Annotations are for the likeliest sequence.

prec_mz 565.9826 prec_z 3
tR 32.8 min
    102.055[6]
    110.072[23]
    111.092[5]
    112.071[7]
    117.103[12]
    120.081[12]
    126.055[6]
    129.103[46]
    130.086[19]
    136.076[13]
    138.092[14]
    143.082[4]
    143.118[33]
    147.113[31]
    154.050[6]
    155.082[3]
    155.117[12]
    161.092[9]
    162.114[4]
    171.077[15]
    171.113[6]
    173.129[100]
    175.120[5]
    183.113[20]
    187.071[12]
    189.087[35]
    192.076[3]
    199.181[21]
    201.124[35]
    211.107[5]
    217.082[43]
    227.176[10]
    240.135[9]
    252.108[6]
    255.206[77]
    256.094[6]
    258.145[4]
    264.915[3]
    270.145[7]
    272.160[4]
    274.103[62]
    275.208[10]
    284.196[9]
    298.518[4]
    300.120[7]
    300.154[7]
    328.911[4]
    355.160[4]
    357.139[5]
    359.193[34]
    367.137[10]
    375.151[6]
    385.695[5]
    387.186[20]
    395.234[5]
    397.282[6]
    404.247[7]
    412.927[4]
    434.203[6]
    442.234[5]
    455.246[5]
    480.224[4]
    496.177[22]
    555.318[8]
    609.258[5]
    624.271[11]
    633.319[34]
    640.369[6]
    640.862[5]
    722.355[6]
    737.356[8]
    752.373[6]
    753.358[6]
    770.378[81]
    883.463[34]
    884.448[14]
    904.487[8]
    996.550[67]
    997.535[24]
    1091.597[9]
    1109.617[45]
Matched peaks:
- 147.113: y1+
- 275.208: y2+
- 404.247: y3+
- 633.319: y5+
- 770.378: y6+
- 385.695: y6++
- 883.463: y7+
- 442.234: y7++
- 996.550: y8+
- 1109.617: y9+
- 555.318: y9++
- 640.369: y11++
- 201.124: b2+
- 129.103: y1-H2O+
- 130.086: y1-NH3+
- 752.373: y6-H2O+
- 753.358: y6-NH3+
- 183.113: b2-H2O+
- 270.145: b3-H2O+
- 173.129: a2+
- 143.118: int GI-CO
- 161.092: int TS-CO
- 171.077: int TS-H2O
- 171.113: int GI
- 187.071: int EG
- 189.087: int TS
- 199.181: int II-CO
- 217.082: int SE
- 227.176: int II
- 240.135: int EK-H2O
- 252.108: int HN
- 256.094: int SEG-H2O
- 258.145: int EK
- 274.103: int SEG
- 284.196: int GII
- 300.154: int EGI
- 367.137: int HND
- 375.151: int TSEG
- 387.186: int SEGI
- 397.282: int GIIL
- 496.177: int HNDE
- 102.055: imm. E
- 110.072: imm. H
Rank 1: VTSEGIILIHNDEKK, 99%
Modifications: none; Formula: C74H126N20O25; Theoretical neutral mass: 1694.9203 Da; Protein match: Elongation factor Ts (tsf, S6A8Y3); Precursor neutral mass: 1694.926 Da

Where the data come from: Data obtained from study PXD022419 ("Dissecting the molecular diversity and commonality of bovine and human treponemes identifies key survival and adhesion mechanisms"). Sample conditions: organism: Treponema pedis; material: cell pellet. Proteins were digested with trypsin. Which instrument? Q Exactive.